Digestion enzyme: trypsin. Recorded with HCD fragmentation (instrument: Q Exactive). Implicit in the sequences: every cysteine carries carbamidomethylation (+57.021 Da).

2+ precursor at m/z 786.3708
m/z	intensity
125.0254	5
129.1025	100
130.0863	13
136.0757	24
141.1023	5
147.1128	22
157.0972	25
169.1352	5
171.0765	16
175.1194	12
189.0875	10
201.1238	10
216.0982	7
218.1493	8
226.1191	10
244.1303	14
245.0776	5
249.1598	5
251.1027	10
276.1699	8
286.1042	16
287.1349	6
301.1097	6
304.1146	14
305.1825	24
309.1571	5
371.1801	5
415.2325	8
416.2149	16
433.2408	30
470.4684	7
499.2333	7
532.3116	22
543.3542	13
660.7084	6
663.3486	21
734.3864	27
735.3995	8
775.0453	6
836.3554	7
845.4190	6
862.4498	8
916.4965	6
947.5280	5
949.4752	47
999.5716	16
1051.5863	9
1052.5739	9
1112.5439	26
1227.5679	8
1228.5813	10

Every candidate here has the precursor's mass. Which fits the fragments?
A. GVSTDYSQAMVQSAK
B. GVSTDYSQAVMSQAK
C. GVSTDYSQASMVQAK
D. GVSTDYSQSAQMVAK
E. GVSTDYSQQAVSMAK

A fits best.

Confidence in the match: 99%
Marked peaks: 129.1025 = a2; 949.4752 = y9; 433.2408 = y4; 734.3864 = y7; 1112.5439 = y10; 157.0972 = b2; 305.1825 = y3; 136.0757 = imm(Y); 147.1128 = y1; 532.3116 = y5; 663.3486 = y6; 416.2149 = y4-NH3; 171.0765 = int. ST-H2O; 286.1042 = int. STD-H2O; 244.1303 = b3; 304.1146 = int. STD; 130.0863 = y1-NH3; 251.1027 = int. YS; 201.1238 = y2-NH3; 1228.5813 = y11 M+1; 226.1191 = b3-H2O; 189.0875 = int. ST; 218.1493 = y2; 1227.5679 = y11; 862.4498 = y8; 415.2325 = y4-H2O; 216.0982 = int. SQ; 845.4190 = y8-NH3; 287.1349 = int. SQA